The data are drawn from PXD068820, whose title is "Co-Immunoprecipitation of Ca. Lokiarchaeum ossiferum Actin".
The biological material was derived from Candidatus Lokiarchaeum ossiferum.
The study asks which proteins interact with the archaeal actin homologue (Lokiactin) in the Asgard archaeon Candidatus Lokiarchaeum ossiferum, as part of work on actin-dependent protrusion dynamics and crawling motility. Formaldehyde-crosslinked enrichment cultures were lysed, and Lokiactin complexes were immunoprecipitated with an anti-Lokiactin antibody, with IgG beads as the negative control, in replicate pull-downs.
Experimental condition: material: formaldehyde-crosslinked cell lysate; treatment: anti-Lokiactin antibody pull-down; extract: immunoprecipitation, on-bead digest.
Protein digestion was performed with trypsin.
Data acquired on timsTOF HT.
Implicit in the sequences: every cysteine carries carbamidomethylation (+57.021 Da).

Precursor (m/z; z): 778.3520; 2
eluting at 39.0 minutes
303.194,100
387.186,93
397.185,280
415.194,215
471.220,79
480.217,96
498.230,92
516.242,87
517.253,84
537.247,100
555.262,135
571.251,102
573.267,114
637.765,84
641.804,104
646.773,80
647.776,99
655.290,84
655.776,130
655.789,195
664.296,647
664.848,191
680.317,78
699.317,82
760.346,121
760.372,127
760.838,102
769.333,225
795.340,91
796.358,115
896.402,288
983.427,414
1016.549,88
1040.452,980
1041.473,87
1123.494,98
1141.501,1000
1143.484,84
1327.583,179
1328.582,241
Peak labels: 397.185 -> b3-H2O, 415.194 -> b3, 498.230 -> b4-H2O, 516.242 -> b4, 555.262 -> b5-H2O, 571.251 -> y11++, 573.267 -> b5, 655.290 -> y12-H2O++, 655.776 -> y12-NH3++, 664.296 -> y12++, 680.317 -> y6, 769.333 -> precursor-H2O++, 795.340 -> y7, 896.402 -> y8, 983.427 -> y9, 1040.452 -> y10, 1123.494 -> y11-H2O, 1141.501 -> y11, 1327.583 -> y12, 1328.582 -> y12 13C
Candidates:
- EVWTGSTDDDFVGK (confident, 99%)
PTMs: none
Chemical formula: C68H98N16O26
Error: +3.6 ppm
Bonds covered: 7 of 13
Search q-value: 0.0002